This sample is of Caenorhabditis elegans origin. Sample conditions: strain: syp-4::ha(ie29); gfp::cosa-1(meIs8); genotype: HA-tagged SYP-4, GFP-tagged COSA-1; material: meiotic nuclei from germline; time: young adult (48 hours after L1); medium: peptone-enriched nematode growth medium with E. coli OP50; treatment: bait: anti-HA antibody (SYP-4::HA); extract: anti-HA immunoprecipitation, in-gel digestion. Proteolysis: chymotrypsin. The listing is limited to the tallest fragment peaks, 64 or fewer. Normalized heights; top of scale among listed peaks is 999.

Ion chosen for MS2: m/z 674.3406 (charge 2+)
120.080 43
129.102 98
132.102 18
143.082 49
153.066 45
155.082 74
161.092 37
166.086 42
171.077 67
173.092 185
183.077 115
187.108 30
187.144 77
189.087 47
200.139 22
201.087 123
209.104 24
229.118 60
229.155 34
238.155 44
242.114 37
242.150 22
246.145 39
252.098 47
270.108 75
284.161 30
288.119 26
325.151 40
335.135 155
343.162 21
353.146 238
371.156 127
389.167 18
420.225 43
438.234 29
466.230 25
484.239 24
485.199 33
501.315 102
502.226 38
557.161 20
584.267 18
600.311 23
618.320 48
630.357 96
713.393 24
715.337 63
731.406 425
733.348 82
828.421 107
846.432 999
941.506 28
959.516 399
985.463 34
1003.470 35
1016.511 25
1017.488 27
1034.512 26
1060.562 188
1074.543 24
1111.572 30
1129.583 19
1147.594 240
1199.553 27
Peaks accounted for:
| m/z | ion |
|---|---|
| 132.10 | y1 +L |
| 246.15 | y2 +N |
| 501.32 | y4 +RV |
| 630.36 | y5 +E |
| 731.41 | y6 +T |
| 846.43 | y7 +D |
| 959.52 | y8 +I |
| 1060.56 | y9 +T |
| 1147.59 | y10 +S |
| 201.09 | b2 +EA |
| 288.12 | b3 +S |
| 389.17 | b4 +T |
| 1003.47 | b9 |
| 229.12 | y2-NH3 |
| 713.39 | y6-H2O |
| 828.42 | y7-H2O |
| 941.51 | y8-H2O |
| 1129.58 | y10-H2O |
| 183.08 | b2-H2O |
| 270.11 | b3-H2O |
| 371.16 | b4-H2O |
| 484.24 | b5-H2O |
| 985.46 | b9-H2O |
| 1199.55 | b11-NH3 |
| 173.09 | a2 |
| 161.09 | int. ST-CO |
| 171.08 | int. ST-H2O |
| 189.09 | int. ST |
| 502.23 | int. DTER |
Putative IDs: {"EASTIDTERVNL": "99%"}
Molecular formula: C55H94N16O23; Theoretical neutral mass: 1346.6678 Da; Error: -0.8 ppm; Share of listed intensity explained: 69%; Bond coverage: 10 of 11; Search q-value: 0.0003; Protein: Cytochrome b-c1 complex subunit 1, mitochondrial (ucr-1, P98080); Residues: 147-158; Residues the ladder does not order: E1-A2